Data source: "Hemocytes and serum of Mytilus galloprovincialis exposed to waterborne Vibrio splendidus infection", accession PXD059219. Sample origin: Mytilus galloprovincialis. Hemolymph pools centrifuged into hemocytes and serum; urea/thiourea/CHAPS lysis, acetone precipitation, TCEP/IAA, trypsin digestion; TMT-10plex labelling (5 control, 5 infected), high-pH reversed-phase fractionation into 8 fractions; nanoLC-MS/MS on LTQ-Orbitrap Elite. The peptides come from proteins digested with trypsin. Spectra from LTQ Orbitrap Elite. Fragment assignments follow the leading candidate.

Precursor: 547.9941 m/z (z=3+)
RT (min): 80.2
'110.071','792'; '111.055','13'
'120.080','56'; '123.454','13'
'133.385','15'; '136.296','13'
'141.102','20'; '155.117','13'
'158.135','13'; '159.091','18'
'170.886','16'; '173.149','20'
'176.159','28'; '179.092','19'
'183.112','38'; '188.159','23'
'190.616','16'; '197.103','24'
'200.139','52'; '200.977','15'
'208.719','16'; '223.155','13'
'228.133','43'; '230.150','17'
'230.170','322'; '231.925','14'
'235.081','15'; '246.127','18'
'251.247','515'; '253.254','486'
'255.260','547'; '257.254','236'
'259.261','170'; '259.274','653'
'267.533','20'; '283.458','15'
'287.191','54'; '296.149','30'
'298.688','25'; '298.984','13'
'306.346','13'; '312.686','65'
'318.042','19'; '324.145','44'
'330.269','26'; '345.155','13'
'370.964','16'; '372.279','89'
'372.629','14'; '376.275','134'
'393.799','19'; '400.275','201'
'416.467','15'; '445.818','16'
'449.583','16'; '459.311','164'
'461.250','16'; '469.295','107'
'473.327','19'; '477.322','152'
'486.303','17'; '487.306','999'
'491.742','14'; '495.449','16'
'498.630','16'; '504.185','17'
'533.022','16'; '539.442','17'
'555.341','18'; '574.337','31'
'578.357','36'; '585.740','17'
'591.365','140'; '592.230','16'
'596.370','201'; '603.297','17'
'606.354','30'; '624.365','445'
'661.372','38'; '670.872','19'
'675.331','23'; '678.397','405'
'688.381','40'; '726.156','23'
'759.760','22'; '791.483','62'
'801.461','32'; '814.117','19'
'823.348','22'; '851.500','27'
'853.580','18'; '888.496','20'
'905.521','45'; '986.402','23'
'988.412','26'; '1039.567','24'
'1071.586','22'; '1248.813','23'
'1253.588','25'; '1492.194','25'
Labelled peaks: {"487.306": "b3", "110.071": "H immonium", "624.365": "b4", "678.397": "y4", "230.170": "intact tag", "400.275": "b2", "596.370": "a4", "459.311": "a3", "477.322": "y2", "591.365": "y3", "376.275": "y1", "469.295": "b3-H2O", "372.279": "a2", "312.686": "b4^2+", "791.483": "y5", "287.191": "b1", "200.139": "internal LN-CO", "905.521": "y6", "228.133": "internal LN", "661.372": "y4-NH3", "574.337": "y3-NH3", "606.354": "b4-H2O", "888.496": "y6-NH3"}
Proposed peptides:
* (tmt)-GLSHLNISNTK(tmt) 99%
Chemical formula: C66[13C]8H126N18[15N]2O21
Mass error: -0.7 ppm
Matched intensity: 53%
From protein: Leucine-rich repeat-containing protein 16 (MGAL_10B003826, A0A8B6BI20)
Taxon: Mytilus galloprovincialis
Neutral mass: 1640.960 Da
Residues whose order the peaks leave open: none